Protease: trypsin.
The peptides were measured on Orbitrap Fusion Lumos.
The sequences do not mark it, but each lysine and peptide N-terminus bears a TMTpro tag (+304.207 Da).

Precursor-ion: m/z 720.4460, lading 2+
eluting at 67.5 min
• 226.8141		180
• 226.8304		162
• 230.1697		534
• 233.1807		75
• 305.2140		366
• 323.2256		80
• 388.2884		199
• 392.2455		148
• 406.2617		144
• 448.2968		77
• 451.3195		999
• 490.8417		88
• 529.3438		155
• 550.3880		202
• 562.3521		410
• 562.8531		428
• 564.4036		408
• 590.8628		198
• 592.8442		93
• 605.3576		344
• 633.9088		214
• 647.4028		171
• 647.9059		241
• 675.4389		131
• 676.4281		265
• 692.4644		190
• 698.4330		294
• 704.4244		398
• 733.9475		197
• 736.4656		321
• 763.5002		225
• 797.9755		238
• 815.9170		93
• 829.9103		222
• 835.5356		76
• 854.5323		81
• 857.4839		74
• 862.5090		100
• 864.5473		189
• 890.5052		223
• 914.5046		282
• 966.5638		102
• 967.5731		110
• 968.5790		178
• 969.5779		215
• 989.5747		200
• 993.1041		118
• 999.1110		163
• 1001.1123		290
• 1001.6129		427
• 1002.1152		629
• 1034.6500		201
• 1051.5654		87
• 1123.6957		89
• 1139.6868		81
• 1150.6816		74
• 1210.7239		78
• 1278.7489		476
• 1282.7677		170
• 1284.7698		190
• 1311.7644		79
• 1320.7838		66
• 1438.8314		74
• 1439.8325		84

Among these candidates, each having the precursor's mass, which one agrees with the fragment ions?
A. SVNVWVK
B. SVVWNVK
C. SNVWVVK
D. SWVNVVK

SVNVWVK, option A. Matched fragment ions of the b and y series: 9 for A, 5 for B, 7 for C and 6 for D.

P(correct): 99%
Matched peaks:
- y1, 451.3195
- y2, 550.3880
- y3, 736.4656
- y4, 835.5356
- b1, 392.2455
- b3, 605.3576
- b4, 704.4244
- b5, 890.5052
- b6, 989.5747
- a4, 676.4281
- a5, 862.5090
- intact tag, 305.2140
Further peaks fit a co-eluting peptide: TKGIDGLTAQLK (3+, m/z 719.79): y2 564.4036, y3 692.4644, y4 763.5002, y5 864.5473, y7 1034.6500, b5 1123.6957